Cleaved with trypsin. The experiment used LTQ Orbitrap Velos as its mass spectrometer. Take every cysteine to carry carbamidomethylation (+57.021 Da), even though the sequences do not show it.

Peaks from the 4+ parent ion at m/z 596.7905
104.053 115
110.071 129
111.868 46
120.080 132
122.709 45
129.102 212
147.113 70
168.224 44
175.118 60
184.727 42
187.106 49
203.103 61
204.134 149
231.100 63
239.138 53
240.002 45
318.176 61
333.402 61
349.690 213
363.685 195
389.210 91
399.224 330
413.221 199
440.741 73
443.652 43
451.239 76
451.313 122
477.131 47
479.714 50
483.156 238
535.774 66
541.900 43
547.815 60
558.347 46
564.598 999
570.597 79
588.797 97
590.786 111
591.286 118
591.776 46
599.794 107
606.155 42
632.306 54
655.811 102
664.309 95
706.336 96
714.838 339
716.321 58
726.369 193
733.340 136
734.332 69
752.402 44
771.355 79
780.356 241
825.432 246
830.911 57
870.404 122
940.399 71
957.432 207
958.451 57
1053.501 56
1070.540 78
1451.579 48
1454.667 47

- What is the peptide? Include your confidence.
  GKQHAGFVMTEQLSHTQDANGK
Match confidence: near certain

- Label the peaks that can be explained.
  y13^2 = 714.838 | b8 = 825.432 | y14^2 = 780.356 | y1-H2O = 129.102 | y9 = 957.432 | b8^2 = 413.221 | b7^2 = 363.685 | b7 = 726.369 | y2 = 204.134 | y7 = 733.340 | immonium F = 120.080 | immonium H = 110.071 | y8 = 870.404 | y11-NH3^2 = 591.286 | immonium M = 104.053 | y11-H2O^2 = 590.786 | y11^2 = 599.794 | y12-NH3^2 = 655.811 | y13-NH3^2 = 706.336 | y12^2 = 664.309 | y4 = 389.210 | y14-H2O^2 = 771.355 | y10 = 1070.540 | b4 = 451.239 | y9-NH3 = 940.399 | y1 = 147.113 | y10^2 = 535.774 | y3 = 318.176 | y7-NH3 = 716.321 | y18-H2O^2 = 958.451 | y10-NH3 = 1053.501 | y6 = 632.306 | y2-NH3 = 187.106

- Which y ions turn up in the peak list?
  y1, y2, y3, y4, y6, y7, y8, y9, y10, y11, y12, y13 and y14.

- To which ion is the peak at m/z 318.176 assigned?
  m/z 318.176 is y3: the last 3 residues (NGK), charge 1+.

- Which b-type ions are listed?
  b4, b7 and b8.

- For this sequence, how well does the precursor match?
  By calculation the m/z is 596.7907, which means an error of -0.4 ppm.